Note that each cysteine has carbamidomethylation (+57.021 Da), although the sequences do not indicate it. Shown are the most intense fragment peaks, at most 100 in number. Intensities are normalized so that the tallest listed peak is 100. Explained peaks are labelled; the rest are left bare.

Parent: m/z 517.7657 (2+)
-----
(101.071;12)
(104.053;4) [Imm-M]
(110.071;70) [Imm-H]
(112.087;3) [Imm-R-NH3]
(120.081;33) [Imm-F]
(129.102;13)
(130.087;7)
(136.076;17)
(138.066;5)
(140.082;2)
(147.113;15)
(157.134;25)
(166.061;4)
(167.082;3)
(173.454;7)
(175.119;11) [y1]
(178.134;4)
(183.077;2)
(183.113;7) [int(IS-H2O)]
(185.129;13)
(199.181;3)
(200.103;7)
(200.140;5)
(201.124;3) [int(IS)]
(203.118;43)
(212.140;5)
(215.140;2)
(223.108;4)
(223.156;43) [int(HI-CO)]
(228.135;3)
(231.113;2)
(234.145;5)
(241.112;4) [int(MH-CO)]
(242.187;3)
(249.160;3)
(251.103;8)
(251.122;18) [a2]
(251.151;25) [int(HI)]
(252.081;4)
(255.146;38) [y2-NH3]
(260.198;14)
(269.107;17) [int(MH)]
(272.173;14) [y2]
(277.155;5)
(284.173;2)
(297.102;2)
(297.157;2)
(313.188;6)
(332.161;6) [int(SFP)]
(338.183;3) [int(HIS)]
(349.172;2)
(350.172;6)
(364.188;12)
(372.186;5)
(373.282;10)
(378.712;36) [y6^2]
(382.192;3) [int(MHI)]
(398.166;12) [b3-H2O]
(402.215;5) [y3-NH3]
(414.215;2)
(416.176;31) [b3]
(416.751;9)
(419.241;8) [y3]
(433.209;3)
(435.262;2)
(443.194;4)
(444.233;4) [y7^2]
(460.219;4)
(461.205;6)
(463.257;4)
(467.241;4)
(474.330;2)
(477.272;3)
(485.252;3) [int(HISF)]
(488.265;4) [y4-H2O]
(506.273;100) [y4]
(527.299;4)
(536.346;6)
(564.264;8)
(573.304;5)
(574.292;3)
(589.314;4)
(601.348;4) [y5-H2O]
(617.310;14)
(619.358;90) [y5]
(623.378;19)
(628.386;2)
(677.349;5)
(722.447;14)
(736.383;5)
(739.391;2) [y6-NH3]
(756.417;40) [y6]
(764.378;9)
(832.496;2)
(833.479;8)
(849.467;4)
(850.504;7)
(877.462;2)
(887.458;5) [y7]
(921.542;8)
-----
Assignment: FMHISFPR
Conf.: confident
Lower-ranked matches: nothing close
Modified residues: none
Mass error: +0.1 ppm
Share of listed intensity explained: 58%
Cleavages seen: 7 of 7
Precursor neutral mass: 1033.517 Da
Looks chimeric with: LAQVSYLLK [z=2] - y1 147.113, b2 185.129, y2 260.198, b3 313.188, y3 373.282, y4 536.346, y5 623.378, y6 722.447, y7 850.504, y8 921.542

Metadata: The sample was prepared from Fusobacterium nucleatum subsp. nucleatum ATCC 23726. Conditions of this sample: strain: ATCC 23726; material: cells; genome: NZ_CP028109.1. Proteins were digested with trypsin. Tandem mass spectra were obtained on Orbitrap Fusion by means of HCD fragmentation.